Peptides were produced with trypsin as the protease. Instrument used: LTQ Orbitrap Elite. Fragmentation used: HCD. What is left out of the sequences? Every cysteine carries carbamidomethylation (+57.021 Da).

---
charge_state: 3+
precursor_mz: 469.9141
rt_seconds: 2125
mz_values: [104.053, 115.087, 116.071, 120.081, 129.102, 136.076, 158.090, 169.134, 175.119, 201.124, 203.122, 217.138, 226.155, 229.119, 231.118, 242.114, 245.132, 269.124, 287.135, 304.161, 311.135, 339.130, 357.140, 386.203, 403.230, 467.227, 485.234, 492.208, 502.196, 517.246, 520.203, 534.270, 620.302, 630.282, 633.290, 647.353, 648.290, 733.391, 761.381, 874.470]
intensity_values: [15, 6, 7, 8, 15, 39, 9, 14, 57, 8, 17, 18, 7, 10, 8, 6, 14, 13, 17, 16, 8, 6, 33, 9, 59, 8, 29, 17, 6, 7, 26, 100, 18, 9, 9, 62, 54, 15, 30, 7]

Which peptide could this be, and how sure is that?
KPGSDYILMVER
How sure: very strong

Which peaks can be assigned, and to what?
104.053 (imm. M) | 136.076 (imm. Y) | 158.090 (y1-NH3) | 175.119 (y1) | 201.124 (internal-VE-CO) | 203.122 (internal-MV-CO) | 217.138 (internal-LM-CO) | 226.155 (b2) | 229.119 (internal-VE) | 231.118 (internal-MV) | 242.114 (internal-PGS) | 245.132 (internal-LM) | 287.135 (y2-NH3) | 304.161 (y2) | 357.140 (internal-PGSD) | 386.203 (y3-NH3) | 403.230 (y3) | 467.227 (b5-H2O) | 485.234 (b5) | 517.246 (y4-NH3) | 520.203 (internal-PGSDY) | 534.270 (y4) | 630.282 (b6-H2O) | 633.290 (internal-PGSDYI) | 647.353 (y5) | 733.391 (a7) | 761.381 (b7) | 874.470 (b8)

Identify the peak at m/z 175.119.
m/z 175.119, ion y1, the last residue (R), charge 1+.

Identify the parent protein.
Endoribonuclease Dicer homolog 1 (DCL1, Q9SP32), residues 766 to 777; the same sequence is also encoded elsewhere (other genes: 2).